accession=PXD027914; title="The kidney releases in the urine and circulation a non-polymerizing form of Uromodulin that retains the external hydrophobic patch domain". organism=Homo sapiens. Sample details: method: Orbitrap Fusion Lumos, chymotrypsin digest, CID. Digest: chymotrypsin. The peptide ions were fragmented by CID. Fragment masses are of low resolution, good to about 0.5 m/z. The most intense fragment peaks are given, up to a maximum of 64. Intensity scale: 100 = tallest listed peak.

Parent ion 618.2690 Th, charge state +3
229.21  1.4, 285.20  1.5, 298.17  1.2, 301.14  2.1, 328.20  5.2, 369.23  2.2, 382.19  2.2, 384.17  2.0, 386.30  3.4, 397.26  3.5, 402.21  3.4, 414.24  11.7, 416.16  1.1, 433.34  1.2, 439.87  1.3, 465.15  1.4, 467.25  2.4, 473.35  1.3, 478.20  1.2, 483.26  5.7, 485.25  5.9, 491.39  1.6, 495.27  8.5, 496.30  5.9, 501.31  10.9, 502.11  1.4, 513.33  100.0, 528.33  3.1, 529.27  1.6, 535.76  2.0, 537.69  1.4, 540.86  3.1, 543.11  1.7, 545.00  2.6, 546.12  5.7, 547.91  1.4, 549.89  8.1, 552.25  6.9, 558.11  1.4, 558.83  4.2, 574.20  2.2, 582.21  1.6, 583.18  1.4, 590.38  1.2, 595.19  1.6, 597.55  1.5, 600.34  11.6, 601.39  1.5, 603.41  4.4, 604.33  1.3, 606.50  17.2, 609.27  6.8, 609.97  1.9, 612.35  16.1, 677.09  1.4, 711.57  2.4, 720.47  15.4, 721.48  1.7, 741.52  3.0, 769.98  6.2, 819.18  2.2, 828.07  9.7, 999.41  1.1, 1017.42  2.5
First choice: QWVSEEHEEAHHTAY (99%)
Modified residues: none | Monoisotopic mass: 1851.7812 Da | Error: +2.1 ppm | Backbone bonds with an ion: 4 of 14 | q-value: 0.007 | Stretches of unproven order: Q1-W2, E5-E8, E9-Y15
Assignments: 720.47 y12²⁺; 769.98 y13²⁺; 414.24 b3; 501.31 b4; 513.33 b8²⁺; 603.41 y10-H2O²⁺; 397.26 b3-NH3; 483.26 b4-H2O; 386.30 a3; 502.11 b4 M+1